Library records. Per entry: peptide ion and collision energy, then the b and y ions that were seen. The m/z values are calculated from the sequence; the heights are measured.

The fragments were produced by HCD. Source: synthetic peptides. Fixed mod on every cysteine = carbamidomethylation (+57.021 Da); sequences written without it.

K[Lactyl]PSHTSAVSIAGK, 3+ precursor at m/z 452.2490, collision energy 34
147.113	359	y1
193.108	20	b3 2+
204.134	740	y2
261.637	172	b4 2+
275.171	999	y3
298.176	62	b2
312.161	142	b5 2+
355.677	178	b6 2+
385.208	95	b3
388.255	261	y4
391.196	139	b7 2+
475.287	742	y5
484.246	49	b9 2+
485.769	189	y10 2+
522.267	230	b4
529.285	103	y11 2+
574.356	291	y6
577.812	121	y12 2+
623.315	38	b5
645.393	220	y7
710.347	98	b6
732.425	337	y8
781.384	193	b7
833.473	219	y9
880.452	70	b8
967.484	84	b9

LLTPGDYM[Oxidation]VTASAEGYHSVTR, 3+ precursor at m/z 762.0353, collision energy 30
175.119	20	y1
227.175	70	b2
300.167	10	y5 2+
328.223	20	b3
462.267	10	y4
599.326	20	y5
639.807	10	y12 2+
689.341	10	y13 2+
762.389	999	y6
819.411	20	y7
901.904	10	y16 2+
930.415	20	y17 2+
948.453	20	y8
978.941	100	y18 2+
1019.490	20	y9
1106.522	20	y10
1107.539	10	b10
1177.560	20	y11
1278.607	20	y12

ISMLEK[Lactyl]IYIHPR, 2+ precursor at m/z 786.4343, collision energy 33
175.119	208	y1
201.123	85	b2
272.172	843	y2
409.231	689	y3
499.793	46	y7 2+
522.315	310	y4
685.378	999	y5
686.376	234	y10 2+
699.378	70	b11 2+
798.462	608	y6
998.578	510	y7
1397.750	42	b11

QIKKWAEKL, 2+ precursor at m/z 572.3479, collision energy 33
132.102	60	y1
242.150	110	b2
260.197	999	y2
370.245	90	b3
389.239	110	y3
451.777	80	y7 2+
460.277	100	y4
506.801	320	b8 2+
508.319	60	y8 2+
646.356	210	y5
774.451	270	y6
884.499	140	b7
902.546	509	y7

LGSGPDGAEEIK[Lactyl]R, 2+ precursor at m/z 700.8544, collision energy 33
171.113	187	b2
175.119	292	y1
258.145	74	b3
315.166	46	b4
375.235	200	y2
412.219	10	b5
488.319	220	y3
527.246	37	b6
543.775	669	y9 2+
572.286	307	y10 2+
615.802	74	y11 2+
617.362	385	y4
644.312	60	y12 2+
655.305	15	b8
746.404	714	y5
817.441	369	y6
874.463	999	y7
989.490	483	y8
1026.474	10	b11
1086.543	633	y9
1143.564	278	y10
1226.590	45	b12
1230.596	98	y11
1287.618	181	y12

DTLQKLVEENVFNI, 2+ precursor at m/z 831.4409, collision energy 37
132.102	143	y1
217.082	438	b2
246.145	989	y2
393.213	235	y3
458.225	520	b4
464.261	61	b8 2+
528.782	102	b9 2+
585.804	82	b10 2+
586.320	275	b5
635.338	235	b11 2+
699.404	999	b6
798.472	754	b7
927.515	316	b8
1056.557	306	b9
1170.600	449	b10
1269.668	122	b11

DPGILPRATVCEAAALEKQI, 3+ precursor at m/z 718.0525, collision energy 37
132.102	80	y1
213.087	500	b2
260.160	150	y2
270.108	999	b3
383.193	270	b4
388.255	260	y3
496.277	180	b5
517.298	130	y4
630.382	80	y5
655.332	80	b12 2+
690.851	80	b13 2+
701.419	80	y6
726.369	30	b14 2+
772.456	70	y7
828.941	70	y15 2+
843.493	30	y8
921.515	40	b9
970.535	40	y18 2+
1020.584	90	b10
1180.614	20	b11

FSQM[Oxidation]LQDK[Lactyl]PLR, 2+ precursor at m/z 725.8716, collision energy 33
175.119	410	y1
235.108	114	b2
288.203	63	y2
363.166	146	b3
385.256	927	y3
471.274	24	y7 2+
510.202	180	b4
544.792	31	y8 2+
585.372	888	y4
623.286	61	b5
700.399	748	y5
751.344	22	b6
828.457	974	y6
941.541	999	y7
1088.577	397	y8
1216.635	69	y9
1303.667	37	y10

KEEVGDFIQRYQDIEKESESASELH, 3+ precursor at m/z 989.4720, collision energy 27
156.077	999	y1
269.161	250	y2
658.304	166	b6
679.825	83	y12 2+
804.886	250	b13 2+
805.373	166	b7
861.428	166	b14 2+
925.950	166	b15 2+
988.422	83	y9
1054.518	83	b17 2+
1155.056	166	y19 2+
1241.080	166	y21 2+
1241.590	166	b21 2+
1349.628	166	b23 2+
1355.136	83	y23 2+
1406.170	250	b24 2+

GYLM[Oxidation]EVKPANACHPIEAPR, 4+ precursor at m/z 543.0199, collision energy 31
175.119	110	y1
221.092	260	b2
334.176	120	b3
341.698	310	y6 2+
343.209	100	y3
410.227	80	y7 2+
444.887	130	y12 3+
472.251	260	y4
487.586	80	y13 3+
490.243	80	y8 2+
520.609	50	y14 3+
525.761	70	y9 2+
563.623	180	y15 3+
582.783	120	y10 2+
585.336	70	y5
612.635	999	y16 3+
618.301	190	y11 2+
633.303	40	b17 3+
650.329	869	y17 3+
666.828	949	y12 2+
682.388	599	y6
730.875	230	y13 2+
780.409	100	y14 2+
819.447	80	y7
837.417	40	b7
844.930	130	y15 2+

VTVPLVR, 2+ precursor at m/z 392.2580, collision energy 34
175.119	218	y1
201.123	165	b2
242.666	226	y4 2+
274.187	63	y2
292.200	6	y5 2+
387.271	111	y3
484.324	999	y4
583.393	309	y5
684.440	258	y6

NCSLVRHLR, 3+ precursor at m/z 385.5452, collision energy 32
175.119	370	y1
213.135	60	y3 2+
275.081	60	b2
288.203	140	y2
291.185	200	y4 2+
340.719	579	y5 2+
397.261	659	y6 2+
425.262	190	y3
440.777	999	y7 2+
520.793	460	y8 2+